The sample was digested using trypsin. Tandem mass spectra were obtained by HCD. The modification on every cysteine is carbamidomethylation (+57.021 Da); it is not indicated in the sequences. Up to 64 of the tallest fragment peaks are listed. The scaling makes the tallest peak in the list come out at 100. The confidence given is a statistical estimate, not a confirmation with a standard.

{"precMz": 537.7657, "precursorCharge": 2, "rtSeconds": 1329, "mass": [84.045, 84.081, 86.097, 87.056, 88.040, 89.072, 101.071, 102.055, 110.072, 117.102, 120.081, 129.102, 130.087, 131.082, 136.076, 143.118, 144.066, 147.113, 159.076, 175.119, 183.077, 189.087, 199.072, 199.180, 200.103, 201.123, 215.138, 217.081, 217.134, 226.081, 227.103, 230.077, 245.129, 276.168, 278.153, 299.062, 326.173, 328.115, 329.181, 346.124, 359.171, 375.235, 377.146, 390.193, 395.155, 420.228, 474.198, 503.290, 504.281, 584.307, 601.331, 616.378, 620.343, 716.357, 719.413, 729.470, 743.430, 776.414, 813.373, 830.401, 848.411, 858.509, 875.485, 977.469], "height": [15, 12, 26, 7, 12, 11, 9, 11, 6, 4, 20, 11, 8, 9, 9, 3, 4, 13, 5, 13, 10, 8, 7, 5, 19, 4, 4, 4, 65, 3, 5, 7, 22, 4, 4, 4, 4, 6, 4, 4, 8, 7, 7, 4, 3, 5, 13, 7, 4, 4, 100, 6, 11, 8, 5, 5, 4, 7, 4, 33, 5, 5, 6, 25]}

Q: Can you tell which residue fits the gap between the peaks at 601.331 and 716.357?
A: Between the peaks lies a gap of 115.026, matching aspartate (D), for which the residue mass is 115.027.

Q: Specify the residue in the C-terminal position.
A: Residue: arginine (R).

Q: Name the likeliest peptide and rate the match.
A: PFNDPEVTR
Match confidence: 0.99
Next best: none found

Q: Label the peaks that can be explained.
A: 84.045 immonium E-H2O | 87.056 immonium N | 88.040 immonium D | 102.055 immonium E | 120.081 immonium F | 175.119 y1 | 201.123 internal VT | 217.134 a2 | 227.103 internal PE | 230.077 internal ND | 245.129 b2 | 276.168 y2 | 326.173 internal PEV | 359.171 b3 | 375.235 y3 | 377.146 internal FND | 474.198 b4 | 504.281 y4 | 584.307 y5-NH3 | 601.331 y5 | 716.357 y6 | 813.373 y7-NH3 | 830.401 y7 | 977.469 y8

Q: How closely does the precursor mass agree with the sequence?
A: The expected m/z is 537.7644, making the error +2.5 ppm.

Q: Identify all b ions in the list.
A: b2, b3 and b4.

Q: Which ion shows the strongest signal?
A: m/z 601.331, ion y5, the last 5 residues (PEVTR), charge 1+.